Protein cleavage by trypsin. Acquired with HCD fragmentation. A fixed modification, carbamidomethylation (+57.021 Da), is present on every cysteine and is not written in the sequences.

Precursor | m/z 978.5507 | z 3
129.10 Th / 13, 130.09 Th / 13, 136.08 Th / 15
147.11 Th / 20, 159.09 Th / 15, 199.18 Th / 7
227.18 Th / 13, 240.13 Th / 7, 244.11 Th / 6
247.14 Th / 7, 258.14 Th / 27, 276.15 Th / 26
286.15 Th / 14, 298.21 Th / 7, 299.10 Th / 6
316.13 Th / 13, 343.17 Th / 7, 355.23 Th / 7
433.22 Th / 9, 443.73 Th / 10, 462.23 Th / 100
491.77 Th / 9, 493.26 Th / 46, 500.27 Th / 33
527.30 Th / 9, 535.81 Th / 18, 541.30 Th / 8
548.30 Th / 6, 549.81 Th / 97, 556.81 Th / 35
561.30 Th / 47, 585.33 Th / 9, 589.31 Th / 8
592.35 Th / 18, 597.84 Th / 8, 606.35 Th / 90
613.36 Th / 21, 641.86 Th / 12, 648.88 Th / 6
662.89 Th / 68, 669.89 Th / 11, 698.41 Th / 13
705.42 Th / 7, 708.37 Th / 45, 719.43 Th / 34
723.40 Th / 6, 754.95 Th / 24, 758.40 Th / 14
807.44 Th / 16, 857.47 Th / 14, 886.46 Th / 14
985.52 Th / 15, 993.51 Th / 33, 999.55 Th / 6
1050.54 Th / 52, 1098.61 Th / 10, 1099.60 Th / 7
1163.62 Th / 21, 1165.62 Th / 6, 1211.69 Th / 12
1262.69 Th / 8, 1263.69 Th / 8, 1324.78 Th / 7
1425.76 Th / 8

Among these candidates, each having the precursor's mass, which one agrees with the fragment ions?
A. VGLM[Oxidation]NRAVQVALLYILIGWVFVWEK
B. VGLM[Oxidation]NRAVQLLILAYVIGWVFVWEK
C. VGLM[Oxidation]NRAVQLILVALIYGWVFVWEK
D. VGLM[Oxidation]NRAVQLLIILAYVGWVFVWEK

VGLM[Oxidation]NRAVQLLILAYVIGWVFVWEK, choice B. b and y ions matched to peaks: 13 for A, 23 for B, 18 for C and 19 for D.

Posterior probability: 99%
Peak identities: 147.11: y1, 276.15: y2, 462.23: y3, 561.30: y4, 708.37: y5, 807.44: y6, 993.51: y7, 1050.54: y8, 1163.62: y9, 1262.69: y10, 1425.76: y11, 758.40: b7, 857.47: b8, 985.52: b9, 493.26: b9++, 1098.61: b10, 549.81: b10++, 1211.69: b11, 606.35: b11++, 1324.78: b12, 662.89: b12++, 719.43: b13++, 754.95: b14++, 130.09: y1-NH3, 258.14: y2-H2O, 597.84: b11-NH3++, 129.10: a2, 199.18: int. LL-CO, 227.18: int. LL, 244.11: int. GW, 247.14: int. VF, 286.15: int. WV, 298.21: int. ILA, 316.13: int. WE, 343.17: int. GWV, 355.23: int. QLL, 433.22: int. WVF, 136.08: Y immonium, 159.09: W immonium, 1263.69: y10 13C